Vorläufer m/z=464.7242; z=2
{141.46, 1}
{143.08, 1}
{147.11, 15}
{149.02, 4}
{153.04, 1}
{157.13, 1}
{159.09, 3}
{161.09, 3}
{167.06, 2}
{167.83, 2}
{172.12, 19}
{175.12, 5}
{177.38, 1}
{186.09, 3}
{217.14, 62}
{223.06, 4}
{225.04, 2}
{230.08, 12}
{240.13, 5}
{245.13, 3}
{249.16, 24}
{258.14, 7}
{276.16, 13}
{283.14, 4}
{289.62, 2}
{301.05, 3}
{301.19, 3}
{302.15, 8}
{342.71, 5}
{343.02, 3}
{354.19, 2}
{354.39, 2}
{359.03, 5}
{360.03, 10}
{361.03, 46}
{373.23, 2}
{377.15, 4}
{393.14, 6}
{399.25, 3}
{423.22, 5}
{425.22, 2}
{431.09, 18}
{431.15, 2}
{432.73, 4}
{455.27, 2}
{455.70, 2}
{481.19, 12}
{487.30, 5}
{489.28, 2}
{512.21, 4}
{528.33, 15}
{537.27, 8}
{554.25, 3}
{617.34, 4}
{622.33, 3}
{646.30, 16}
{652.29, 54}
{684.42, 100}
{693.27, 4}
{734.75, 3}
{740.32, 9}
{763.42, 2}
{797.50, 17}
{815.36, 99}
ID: IYDNFEK (0.99)
Elemental formula: C43H61N9O14 | Calculated monoisotopic mass: 927.4338 Da | Explained intensity: 34% | Bond coverage: 6 of 6 | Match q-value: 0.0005 | Protein match: Antiviral innate immune response receptor RIG-I (Rigi, Q6Q899) | Location: 853-859 | Neutral mass: 927.434 Da
Assigned peaks: 147.11 is y1, 276.16 is y2, 423.22 is y3, 537.27 is y4, 652.29 is y5, 815.36 is y6, 258.14 is y2-H2O, 249.16 is a2, 377.15 is internal-DNF, 393.14 is internal-YDN

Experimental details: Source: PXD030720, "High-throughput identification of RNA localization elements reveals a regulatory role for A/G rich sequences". This sample is of Mus musculus origin. Recorded for this sample: material: RNA pull-down eluate from differentiated neuronal cell lysate; extract: desthiobiotinylated RNA affinity purification. The enzyme used for digestion was trypsin. The experiment used Q Exactive HF as its mass spectrometer. Processing: isotope clusters collapsed and converted to charge 1; other peaks left as measured.